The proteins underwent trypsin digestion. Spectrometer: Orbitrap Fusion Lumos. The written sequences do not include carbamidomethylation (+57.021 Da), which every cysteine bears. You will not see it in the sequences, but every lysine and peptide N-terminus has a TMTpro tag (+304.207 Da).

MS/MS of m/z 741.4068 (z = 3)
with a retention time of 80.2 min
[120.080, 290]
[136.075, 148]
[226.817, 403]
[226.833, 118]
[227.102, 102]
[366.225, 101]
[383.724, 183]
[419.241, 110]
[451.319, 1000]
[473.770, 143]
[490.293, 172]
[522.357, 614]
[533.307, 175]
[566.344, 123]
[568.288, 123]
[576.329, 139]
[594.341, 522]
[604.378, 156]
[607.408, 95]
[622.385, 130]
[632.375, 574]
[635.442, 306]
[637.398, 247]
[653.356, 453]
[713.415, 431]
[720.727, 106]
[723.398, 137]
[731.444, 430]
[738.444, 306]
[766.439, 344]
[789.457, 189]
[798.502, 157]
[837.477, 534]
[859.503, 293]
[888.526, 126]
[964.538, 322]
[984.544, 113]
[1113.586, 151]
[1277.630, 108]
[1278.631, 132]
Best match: PMVVQSSEDFYLAK 99%
Modifications: only the fixed ones
Calculated monoisotopic mass: 2221.1950 Da
Mass error: +1.6 ppm
Explained intensity: 43%
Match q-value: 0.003
Observed mass: 2221.199 Da
Assignments: 451.319 y1 | 522.357 y2 | 632.375 b3 | 731.444 b4 | 635.442 y3 | 859.503 b5 | 120.080 imm(F) | 533.307 b2 | 798.502 y4 | 604.378 a3 | 136.075 imm(Y) | 1278.631 b9 13C | 1277.630 b9